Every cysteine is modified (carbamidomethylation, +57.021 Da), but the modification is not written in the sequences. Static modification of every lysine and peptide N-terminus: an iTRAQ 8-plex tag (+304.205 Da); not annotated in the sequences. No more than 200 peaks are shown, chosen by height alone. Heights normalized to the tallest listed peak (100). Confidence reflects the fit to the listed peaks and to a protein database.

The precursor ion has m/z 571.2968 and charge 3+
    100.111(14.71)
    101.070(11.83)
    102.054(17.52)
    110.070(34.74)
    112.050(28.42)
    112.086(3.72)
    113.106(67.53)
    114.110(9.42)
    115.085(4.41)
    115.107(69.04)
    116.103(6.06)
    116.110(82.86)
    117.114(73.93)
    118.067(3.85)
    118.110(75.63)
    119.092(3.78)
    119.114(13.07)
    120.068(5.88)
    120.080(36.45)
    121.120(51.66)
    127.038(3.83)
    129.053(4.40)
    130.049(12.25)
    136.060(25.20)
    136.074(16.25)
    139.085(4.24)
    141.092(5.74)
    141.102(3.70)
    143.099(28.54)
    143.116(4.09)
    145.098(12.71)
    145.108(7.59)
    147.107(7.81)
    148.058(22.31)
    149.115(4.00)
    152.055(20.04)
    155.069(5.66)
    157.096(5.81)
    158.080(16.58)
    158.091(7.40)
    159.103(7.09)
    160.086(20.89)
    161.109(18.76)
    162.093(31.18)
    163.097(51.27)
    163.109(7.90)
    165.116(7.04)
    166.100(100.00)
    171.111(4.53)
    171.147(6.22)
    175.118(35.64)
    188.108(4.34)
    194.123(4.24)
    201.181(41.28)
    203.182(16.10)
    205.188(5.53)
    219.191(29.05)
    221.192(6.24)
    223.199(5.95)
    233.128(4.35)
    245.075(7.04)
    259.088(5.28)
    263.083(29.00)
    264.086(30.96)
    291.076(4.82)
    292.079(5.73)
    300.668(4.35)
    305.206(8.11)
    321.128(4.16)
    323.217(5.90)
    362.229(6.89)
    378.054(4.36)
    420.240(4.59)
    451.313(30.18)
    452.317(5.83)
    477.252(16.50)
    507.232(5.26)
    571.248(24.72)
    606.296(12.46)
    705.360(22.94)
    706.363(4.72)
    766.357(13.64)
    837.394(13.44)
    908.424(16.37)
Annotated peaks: 112.086 imm R-NH3, 113.106 tag reporter, 114.110 tag reporter, 115.107 tag reporter, 116.103 tag reporter, 116.110 tag reporter, 117.114 tag reporter, 118.110 tag reporter, 119.114 tag reporter, 121.120 tag reporter, 158.091 y1-NH3, 175.118 y1, 305.206 tag ion, 362.229 b1, 477.252 b2, 507.232 y4, 606.296 y5, 705.360 y6, 706.363 y6 isotope, 766.357 b5, 837.394 b6, 908.424 b7
ID: GDMTGAAVVVATCR (probable, 90%)
PTMs: only the fixed ones | Theoretical neutral mass: 1710.8700 Da | Intensity explained: 40% | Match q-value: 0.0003 | Observed mass: 1710.869 Da | Order not shown by the fragments: M3-G5, A11-C13

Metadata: The specimen is from Drosophila melanogaster. Protease used: trypsin. The instrument was Q Exactive HF, and the fragmentation method was HCD.